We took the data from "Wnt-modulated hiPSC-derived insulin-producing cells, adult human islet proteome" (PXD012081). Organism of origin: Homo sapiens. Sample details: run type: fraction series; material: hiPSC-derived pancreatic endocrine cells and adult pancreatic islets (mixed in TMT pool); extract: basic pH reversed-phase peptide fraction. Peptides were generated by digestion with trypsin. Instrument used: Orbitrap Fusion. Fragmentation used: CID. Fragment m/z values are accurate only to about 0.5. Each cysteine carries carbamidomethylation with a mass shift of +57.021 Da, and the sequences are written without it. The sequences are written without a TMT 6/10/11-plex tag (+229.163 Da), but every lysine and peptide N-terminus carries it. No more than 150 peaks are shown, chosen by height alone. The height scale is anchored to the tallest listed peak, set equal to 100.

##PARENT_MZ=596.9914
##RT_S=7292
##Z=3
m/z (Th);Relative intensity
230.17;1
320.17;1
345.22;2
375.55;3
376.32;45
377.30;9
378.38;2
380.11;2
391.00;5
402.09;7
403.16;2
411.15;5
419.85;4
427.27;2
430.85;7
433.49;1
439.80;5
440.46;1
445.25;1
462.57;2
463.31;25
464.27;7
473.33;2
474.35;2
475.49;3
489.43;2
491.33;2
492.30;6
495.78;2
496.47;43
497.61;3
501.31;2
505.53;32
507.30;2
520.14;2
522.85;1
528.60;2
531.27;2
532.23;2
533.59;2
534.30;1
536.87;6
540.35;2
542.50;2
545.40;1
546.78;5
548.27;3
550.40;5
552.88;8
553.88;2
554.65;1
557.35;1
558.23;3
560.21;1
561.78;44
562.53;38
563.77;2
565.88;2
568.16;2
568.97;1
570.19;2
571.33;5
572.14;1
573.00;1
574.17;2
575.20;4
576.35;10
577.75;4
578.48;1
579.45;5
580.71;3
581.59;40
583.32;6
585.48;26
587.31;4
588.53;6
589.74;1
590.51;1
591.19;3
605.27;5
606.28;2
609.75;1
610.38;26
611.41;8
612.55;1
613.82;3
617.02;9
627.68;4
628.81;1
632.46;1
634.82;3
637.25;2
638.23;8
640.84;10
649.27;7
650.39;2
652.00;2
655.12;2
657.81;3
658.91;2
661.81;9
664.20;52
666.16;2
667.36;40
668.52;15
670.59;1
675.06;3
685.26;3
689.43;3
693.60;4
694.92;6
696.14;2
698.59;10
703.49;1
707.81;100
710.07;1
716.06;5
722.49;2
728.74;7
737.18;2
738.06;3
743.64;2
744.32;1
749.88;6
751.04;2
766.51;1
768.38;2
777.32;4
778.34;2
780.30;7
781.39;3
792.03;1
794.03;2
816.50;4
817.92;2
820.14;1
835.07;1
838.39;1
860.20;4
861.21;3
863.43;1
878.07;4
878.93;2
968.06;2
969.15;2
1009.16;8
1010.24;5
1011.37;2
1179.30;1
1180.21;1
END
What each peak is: 707.81 b11^2+; 664.20 b10^2+; 376.32 y1; 561.78 b8^2+; 496.47 b7-H2O^2+; 667.36 y4; 581.59 b9-H2O^2+; 505.53 b7^2+; 610.38 y3; 463.31 y2; 668.52 y4 isotope; 698.59 b11-H2O^2+; 377.30 y1 isotope; 611.41 y3 isotope; 552.88 b8-H2O^2+; 464.27 y2 isotope; 605.27 b3; 587.31 b3-H2O; 777.32 b5; 778.34 b5 isotope; 606.28 b3 isotope; 345.22 b1
Call: DPYTATMIGFSK
Conf.: very high, 99%
Chemical formula: C76[13C]8H131N15[15N]2O23S | Intensity explained: 54% | Cleavages seen: 8 of 11 | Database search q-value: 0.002 | Protein match: TBC1 domain family member 15 (TBC1D15, Q8TC07) | Organism: Homo sapiens | Stretches of unproven order: P2-Y3, T4-A5, T6-M7